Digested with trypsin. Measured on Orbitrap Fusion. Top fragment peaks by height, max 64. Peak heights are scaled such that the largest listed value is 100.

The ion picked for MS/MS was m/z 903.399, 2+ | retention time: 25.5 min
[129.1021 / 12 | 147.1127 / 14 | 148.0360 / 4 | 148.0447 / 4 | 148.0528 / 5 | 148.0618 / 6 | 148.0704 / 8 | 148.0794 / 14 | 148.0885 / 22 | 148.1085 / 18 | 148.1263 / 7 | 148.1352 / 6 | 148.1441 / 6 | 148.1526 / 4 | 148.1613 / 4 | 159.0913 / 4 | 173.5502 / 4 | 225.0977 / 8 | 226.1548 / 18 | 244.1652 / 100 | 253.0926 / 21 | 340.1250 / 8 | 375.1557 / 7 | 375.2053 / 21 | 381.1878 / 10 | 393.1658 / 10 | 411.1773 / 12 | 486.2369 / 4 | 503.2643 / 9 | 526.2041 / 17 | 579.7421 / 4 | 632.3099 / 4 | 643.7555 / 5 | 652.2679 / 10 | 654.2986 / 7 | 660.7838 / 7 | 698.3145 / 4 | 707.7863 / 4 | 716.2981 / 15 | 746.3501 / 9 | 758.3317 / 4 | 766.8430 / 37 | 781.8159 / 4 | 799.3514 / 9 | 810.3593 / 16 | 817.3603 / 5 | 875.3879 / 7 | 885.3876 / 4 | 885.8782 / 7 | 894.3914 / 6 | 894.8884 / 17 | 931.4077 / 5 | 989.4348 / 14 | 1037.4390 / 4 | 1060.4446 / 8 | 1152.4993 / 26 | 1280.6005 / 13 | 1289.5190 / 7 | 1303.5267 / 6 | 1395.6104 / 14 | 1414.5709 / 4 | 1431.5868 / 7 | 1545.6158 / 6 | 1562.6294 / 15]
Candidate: WSHDKYNENEQMPK
ID confidence: very high
Close rivals: none in contention
Modifications: none; Monoisotopic mass: 1804.7839 Da; Share of listed intensity explained: 78%; Bond coverage: 13 of 13; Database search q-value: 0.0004; Observed mass: 1804.783 Da
Explained peaks:
ion	m/z
y(1)-H2O	129.1021
y(1)	147.1127
Imm-W	159.0913
SH internal	225.0977
y(2)-H2O	226.1548
y(2)	244.1652
HD internal	253.0926
SHD internal	340.1250
y(3)	375.2053
HDK internal	381.1878
b(3)-H2O	393.1658
b(3)	411.1773
y(4)-NH3	486.2369
y(4)	503.2643
b(4)	526.2041
y(5)	632.3099
b(10)-NH3^2	643.7555
b(10)^2	652.2679
b(5)	654.2986
y(11)^2	698.3145
b(11)-NH3^2	707.7863
b(11)^2	716.2981
y(6)	746.3501
y(12)-NH3^2	758.3317
y(12)^2	766.8430
b(12)^2	781.8159
b(6)-H2O	799.3514
y(13)^2	810.3593
b(6)	817.3603
y(7)	875.3879
precursor-H2O^2	894.3914
precursor-NH3^2	894.8884
b(7)	931.4077
y(8)	989.4348
b(8)	1060.4446
y(9)	1152.4993
y(10)	1280.6005
b(10)	1303.5267
y(11)	1395.6104
b(11)-NH3	1414.5709
b(11)	1431.5868
b(12)-NH3	1545.6158
b(12)	1562.6294